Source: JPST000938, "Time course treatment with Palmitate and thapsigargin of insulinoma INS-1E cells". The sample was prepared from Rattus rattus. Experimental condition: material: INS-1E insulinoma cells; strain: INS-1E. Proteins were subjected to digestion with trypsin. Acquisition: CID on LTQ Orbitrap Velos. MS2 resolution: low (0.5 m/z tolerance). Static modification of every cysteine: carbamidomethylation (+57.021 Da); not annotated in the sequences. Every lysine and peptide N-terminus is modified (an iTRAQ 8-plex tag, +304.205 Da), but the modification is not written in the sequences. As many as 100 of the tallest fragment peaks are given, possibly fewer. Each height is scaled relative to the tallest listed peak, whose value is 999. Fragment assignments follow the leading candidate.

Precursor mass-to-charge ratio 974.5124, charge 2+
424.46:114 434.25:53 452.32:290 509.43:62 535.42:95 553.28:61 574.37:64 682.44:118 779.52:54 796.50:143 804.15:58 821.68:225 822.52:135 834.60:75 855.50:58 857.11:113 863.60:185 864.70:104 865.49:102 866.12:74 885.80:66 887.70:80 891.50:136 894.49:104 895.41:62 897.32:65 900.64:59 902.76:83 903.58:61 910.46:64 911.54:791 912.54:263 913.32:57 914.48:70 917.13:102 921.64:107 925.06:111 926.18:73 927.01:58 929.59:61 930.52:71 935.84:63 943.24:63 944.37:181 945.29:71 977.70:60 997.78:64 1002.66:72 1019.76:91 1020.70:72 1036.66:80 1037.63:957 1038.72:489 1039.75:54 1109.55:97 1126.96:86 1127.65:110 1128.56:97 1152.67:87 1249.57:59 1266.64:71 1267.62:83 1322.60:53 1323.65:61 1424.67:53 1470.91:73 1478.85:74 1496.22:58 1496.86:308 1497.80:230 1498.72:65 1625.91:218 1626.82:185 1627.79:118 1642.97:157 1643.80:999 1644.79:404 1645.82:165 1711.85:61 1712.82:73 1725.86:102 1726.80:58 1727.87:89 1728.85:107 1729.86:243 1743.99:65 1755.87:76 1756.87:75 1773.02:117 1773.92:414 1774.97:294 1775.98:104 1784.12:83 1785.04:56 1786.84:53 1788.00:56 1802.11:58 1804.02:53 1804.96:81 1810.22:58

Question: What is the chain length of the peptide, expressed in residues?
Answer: Number of residues: 11.

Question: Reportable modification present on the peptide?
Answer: None.

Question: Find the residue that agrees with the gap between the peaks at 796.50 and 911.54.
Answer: The distance between the peaks is 115.04, which fits the residue mass of aspartate (D), 115.03.

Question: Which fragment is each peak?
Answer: a1 = 424.46 | b1 = 452.32 | b2-H2O = 535.42 | b2 = 553.28 | b3 = 682.44 | b4-NH3 = 779.52 | b4 = 796.50 | y4 = 821.68 | y4 13C = 822.52 | b5-NH3 = 894.49 | b5-NH3 13C = 895.41 | b5 = 911.54 | b5 13C = 912.54 | y6 = 1037.63 | y6 13C = 1038.72 | b7-H2O = 1109.55 | b7 = 1127.65 | b7 13C = 1128.56 | y7 = 1152.67 | y8 = 1266.64 | y10-H2O = 1478.85 | y10 = 1496.86 | y10 13C = 1497.80 | b10 = 1773.92 | b10 13C = 1774.97

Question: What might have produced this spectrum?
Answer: FTENDSEKVDR, confident